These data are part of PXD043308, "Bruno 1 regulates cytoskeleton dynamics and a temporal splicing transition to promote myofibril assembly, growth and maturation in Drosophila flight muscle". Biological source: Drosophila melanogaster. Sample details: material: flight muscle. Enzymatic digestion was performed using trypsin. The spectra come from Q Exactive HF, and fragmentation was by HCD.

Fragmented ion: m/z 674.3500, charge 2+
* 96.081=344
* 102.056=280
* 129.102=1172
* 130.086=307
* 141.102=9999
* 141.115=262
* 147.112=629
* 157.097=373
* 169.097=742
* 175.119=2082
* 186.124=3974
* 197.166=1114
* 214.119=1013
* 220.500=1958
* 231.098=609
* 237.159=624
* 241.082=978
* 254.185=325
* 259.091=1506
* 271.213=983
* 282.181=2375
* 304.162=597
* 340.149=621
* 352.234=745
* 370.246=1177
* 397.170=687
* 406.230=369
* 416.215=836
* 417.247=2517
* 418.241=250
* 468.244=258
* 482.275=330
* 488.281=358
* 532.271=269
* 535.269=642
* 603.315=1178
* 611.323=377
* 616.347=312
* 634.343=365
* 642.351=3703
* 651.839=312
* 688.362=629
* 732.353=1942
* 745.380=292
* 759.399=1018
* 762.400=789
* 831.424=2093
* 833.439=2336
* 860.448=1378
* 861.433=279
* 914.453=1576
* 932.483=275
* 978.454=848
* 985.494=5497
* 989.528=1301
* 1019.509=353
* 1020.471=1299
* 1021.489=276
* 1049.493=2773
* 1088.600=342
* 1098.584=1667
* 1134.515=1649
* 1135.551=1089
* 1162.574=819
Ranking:
  K[Carbamidomethyl]LAM[Oxidation]VEADLER (0.80)
  [Carbamidomethyl]-KLAM[Oxidation]VEADLER (0.05)
Peak identities under the best match:
985.494  y9-CH4SO
642.351  precursor-CH4SO(2+)
1049.493  y9
417.247  y3
282.181  b2-NH3
831.424  y7
175.119  y1
732.353  y6
1098.584  y10-CH4SO
914.453  y8-CH4SO
603.315  y5
370.246  b3
271.213  a2
978.454  y8
416.215  y7(2+)
1162.574  y10
352.234  b3-H2O
304.162  y2
616.347  b5
745.380  b6
102.056  immonium E
532.271  y4